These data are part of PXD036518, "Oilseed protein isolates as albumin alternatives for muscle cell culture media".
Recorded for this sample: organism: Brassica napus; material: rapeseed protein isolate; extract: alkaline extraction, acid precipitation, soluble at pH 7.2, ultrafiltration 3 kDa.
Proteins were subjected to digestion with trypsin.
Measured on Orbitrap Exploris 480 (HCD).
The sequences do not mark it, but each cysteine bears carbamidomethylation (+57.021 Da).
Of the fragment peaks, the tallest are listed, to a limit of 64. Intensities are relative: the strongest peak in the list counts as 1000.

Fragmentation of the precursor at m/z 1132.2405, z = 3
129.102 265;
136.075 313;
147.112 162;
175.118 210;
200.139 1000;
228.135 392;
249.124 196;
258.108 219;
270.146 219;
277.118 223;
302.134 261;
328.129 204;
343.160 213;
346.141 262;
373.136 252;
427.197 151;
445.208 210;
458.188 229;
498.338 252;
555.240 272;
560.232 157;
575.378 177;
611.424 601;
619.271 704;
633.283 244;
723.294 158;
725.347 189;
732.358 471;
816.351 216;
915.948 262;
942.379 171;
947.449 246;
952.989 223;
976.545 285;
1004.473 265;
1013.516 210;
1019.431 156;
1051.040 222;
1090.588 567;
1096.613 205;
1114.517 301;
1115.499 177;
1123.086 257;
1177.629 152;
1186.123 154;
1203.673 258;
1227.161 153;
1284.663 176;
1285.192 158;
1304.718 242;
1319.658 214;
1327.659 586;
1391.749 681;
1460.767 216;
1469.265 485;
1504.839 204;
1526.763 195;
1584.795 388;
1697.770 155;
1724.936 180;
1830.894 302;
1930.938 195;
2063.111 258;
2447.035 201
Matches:
#1 NLDDPSNADVYKPQLGYISTLNSYDLPILR (99%)
Theoretical neutral mass: 3393.7093 Da
Intensity explained: 42%
Cleavages seen: 17 of 29
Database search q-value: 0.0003
Matched peaks: 136.075 = imm(Y) | 175.118 = y1 | 200.139 = a2 | 228.135 = b2 | 343.160 = b3 | 458.188 = b4 | 498.338 = y4 | 555.240 = b5 | 611.424 = y5 | 942.379 = b9 | 976.545 = y8 | 1090.588 = y9 | 1177.629 = y20++ | 1203.673 = y10 | 1227.161 = y21++ | 1304.718 = y11 | 1391.749 = y12 | 1460.767 = y26-NH3++ | 1469.265 = y26++ | 1504.839 = y13 | 1724.936 = y15 | 2063.111 = y18